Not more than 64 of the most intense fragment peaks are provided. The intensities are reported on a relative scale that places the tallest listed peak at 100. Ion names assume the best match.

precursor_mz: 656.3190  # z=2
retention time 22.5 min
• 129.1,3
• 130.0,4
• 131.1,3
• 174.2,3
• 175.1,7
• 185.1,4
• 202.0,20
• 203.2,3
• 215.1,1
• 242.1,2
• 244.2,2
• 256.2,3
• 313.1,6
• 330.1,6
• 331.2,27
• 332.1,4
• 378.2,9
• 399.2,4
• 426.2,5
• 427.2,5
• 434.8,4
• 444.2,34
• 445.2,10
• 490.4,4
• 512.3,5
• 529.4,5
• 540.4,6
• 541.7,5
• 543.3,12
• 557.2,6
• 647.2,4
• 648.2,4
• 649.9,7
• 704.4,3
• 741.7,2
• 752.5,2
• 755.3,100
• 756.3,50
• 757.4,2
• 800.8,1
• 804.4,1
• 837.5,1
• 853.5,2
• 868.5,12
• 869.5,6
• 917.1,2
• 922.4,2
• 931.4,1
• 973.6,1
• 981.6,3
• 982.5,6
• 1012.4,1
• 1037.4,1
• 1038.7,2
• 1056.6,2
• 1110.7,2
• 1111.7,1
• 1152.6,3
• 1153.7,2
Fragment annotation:
- y1, 175.1
- y3, 399.2
- y5, 543.3
- y7, 755.3
- y7++, 378.2
- y8, 868.5
- y8++, 434.8
- y9, 981.6
- b2, 202.0
- b3, 331.2
- b4, 444.2
- b5, 557.2
- b2-NH3, 185.1
- b3-H2O, 313.1
- b4-H2O, 426.2
- b4-NH3, 427.2
- b5-NH3, 540.4
- b10-H2O, 982.5
- a2, 174.2
- a5, 529.4
- b4 iso1, 445.2
- y7 iso1, 756.3
- y8 iso1, 869.5
Shortlist: {"NSELIPN[+0.9840]GSSHR": "high"}
Modifications: deamidation on N7
Elemental formula: C53H86N18O21
Monoisotopic mass: 1310.6215 Da
Cleavages seen: 7 of 11
From protein: Protein furry homolog (Fry, E9Q8I9)
Residues: 715-726
Observed mass: 1310.623 Da

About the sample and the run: Sample origin: Mus musculus. Experimental condition: strain: Swiss; material: brain synaptic membrane fraction; time: postnatal day 15; extract: immunoprecipitation, on-bead tryptic digest. Cleavage enzyme: trypsin. Recorded with HCD fragmentation (instrument: Orbitrap Fusion Lumos). Fragment tolerance: 0.5 m/z.